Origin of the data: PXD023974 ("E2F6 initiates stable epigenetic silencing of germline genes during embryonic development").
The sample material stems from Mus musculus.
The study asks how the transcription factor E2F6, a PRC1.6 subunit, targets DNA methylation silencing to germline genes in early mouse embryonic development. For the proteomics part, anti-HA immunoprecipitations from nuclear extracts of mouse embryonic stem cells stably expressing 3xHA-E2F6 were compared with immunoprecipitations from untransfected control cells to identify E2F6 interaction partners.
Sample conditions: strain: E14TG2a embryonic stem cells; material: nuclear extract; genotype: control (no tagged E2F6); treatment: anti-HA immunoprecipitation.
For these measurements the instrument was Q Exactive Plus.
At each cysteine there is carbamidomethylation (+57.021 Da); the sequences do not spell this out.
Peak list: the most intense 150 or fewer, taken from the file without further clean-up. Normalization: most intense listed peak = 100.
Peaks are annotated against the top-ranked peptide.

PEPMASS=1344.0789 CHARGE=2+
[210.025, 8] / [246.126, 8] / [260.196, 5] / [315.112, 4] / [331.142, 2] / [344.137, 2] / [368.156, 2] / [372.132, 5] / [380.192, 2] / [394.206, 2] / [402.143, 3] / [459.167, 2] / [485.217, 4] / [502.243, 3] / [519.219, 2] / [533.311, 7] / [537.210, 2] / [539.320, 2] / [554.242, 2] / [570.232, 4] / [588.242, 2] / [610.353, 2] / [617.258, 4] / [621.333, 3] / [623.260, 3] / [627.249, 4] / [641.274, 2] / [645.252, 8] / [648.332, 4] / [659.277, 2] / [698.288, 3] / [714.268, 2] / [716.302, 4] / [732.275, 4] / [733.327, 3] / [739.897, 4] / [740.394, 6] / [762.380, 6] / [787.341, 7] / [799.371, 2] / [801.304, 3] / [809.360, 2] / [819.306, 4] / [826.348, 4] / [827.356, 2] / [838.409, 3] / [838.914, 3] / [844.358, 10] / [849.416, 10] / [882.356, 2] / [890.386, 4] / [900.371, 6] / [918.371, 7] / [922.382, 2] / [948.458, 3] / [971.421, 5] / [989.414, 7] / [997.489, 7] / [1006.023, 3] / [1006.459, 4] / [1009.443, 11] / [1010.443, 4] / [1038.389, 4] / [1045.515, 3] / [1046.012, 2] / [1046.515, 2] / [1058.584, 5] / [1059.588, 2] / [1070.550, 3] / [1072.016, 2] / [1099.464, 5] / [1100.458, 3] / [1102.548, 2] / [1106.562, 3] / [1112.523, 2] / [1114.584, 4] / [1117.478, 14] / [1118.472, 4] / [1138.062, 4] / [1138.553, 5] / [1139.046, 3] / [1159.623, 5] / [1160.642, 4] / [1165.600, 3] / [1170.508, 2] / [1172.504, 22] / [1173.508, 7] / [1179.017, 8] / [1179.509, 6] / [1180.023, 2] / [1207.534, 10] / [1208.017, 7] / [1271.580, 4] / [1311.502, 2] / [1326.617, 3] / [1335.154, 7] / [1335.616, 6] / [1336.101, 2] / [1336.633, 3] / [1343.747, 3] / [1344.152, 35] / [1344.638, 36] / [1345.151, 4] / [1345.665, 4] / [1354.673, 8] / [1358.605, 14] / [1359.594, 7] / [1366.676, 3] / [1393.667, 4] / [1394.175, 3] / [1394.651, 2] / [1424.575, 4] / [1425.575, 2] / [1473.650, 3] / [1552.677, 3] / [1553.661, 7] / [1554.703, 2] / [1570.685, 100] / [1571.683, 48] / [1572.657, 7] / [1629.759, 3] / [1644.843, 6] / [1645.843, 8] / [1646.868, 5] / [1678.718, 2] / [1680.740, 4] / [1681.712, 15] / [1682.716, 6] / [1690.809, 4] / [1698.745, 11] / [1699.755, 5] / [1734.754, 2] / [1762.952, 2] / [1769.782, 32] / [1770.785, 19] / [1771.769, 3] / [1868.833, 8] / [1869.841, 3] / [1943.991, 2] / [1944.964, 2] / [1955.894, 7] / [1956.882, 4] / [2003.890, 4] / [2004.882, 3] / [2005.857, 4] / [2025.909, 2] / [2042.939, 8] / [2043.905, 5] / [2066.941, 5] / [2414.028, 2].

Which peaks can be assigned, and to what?
246.13 -> a2 | 260.20 -> y2 | 315.11 -> PGC internal | 331.14 -> b3 | 372.13 -> GPGC internal | 402.14 -> PGCS internal | 485.22 -> b5 | 533.31 -> y4 | 588.24 -> PGCSSV internal | 617.26 -> a6 | 627.25 -> b6-H2O | 645.25 -> b6 | 648.33 -> y5 | 714.27 -> b7-H2O | 732.28 -> b7 | 762.38 -> y6 | 801.30 -> b8-H2O | 819.31 -> b8 | 849.42 -> y7 | 890.39 -> a9 | 900.37 -> b9-H2O | 918.37 -> b9 | 971.42 -> b10-H2O | 989.41 -> b10 | 1009.44 -> y8 | 1010.44 -> y8 13C | 1099.46 -> b11-H2O | 1100.46 -> b11-H2O 13C | 1117.48 -> b11 | 1118.47 -> b11 13C | 1170.51 -> y21-NH3++ | 1172.50 -> y9 | 1173.51 -> y9 13C | 1179.02 -> y21++ | 1179.51 -> y21++ 13C | 1180.02 -> y21++ 13C2 | 1207.53 -> y22++ | 1208.02 -> y22++ 13C | 1271.58 -> y10 | 1358.61 -> y11 | 1359.59 -> y11 13C | 1473.65 -> y12 | 1552.68 -> y13-H2O | 1553.66 -> y13-NH3 | 1570.69 -> y13 | 1571.68 -> y13 13C | 1678.72 -> b16 | 1680.74 -> y14-H2O | 1681.71 -> y14-NH3 | 1682.72 -> y14-NH3 13C | 1698.75 -> y14 | 1699.76 -> y14 13C | 1769.78 -> y15 | 1770.79 -> y15 13C | 1771.77 -> y15 13C2 | 1868.83 -> y16 | 1869.84 -> y16 13C | 1955.89 -> y17 | 1956.88 -> y17 13C | 2025.91 -> y18-NH3 | 2042.94 -> y18 | 2414.03 -> y22

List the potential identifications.
1. CIGPGCSSVAQPDSVYCSNDCILK (99%)